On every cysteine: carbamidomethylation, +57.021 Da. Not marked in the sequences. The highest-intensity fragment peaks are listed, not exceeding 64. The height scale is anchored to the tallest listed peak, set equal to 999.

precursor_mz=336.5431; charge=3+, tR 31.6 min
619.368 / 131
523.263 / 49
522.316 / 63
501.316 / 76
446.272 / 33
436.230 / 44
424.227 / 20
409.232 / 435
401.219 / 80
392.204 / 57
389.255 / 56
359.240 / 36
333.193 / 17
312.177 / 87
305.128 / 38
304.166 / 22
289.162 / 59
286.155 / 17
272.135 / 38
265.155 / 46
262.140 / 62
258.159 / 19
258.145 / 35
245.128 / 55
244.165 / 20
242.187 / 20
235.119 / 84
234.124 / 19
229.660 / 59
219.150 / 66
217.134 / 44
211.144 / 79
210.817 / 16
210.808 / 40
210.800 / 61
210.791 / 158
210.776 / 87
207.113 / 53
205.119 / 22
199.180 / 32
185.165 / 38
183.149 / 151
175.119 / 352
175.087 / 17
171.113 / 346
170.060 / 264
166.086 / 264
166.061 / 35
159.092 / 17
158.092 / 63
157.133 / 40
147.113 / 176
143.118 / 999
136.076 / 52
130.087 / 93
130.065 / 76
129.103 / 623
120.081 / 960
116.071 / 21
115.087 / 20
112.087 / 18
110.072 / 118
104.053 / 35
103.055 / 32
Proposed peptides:
- LKFPLPHR (confidence 0.98)
Monoisotopic mass: 1006.6076 Da
Precursor mass error: -0.1 ppm
Matched intensity: 33%
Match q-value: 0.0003
Measured neutral mass: 1006.607 Da
Order not fixed by the main ion series: L1-K2
Peak assignments: y1 175.12 | y2 312.18 | y3 409.23 | y3++ 205.12 | y4 522.32 | y5 619.37 | b2 242.19 | b3 389.26 | y1-NH3 158.09 | y3-NH3 392.20 | imm H 110.07 | imm R-NH3 112.09 | imm F 120.08

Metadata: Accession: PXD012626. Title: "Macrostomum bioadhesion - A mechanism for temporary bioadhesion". Species of origin: Macrostomum lignano. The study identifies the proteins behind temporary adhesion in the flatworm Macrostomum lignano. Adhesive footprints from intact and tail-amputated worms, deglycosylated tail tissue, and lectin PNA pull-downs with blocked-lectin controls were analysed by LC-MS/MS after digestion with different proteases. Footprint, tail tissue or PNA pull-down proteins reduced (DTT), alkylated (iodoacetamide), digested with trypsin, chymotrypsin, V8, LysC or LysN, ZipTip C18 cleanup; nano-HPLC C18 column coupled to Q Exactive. The sample: strain: DV1; material: tail tissue; extract: deglycosylated. Cleavage enzyme: trypsin. Fragment spectra were generated by HCD and measured on Q Exactive.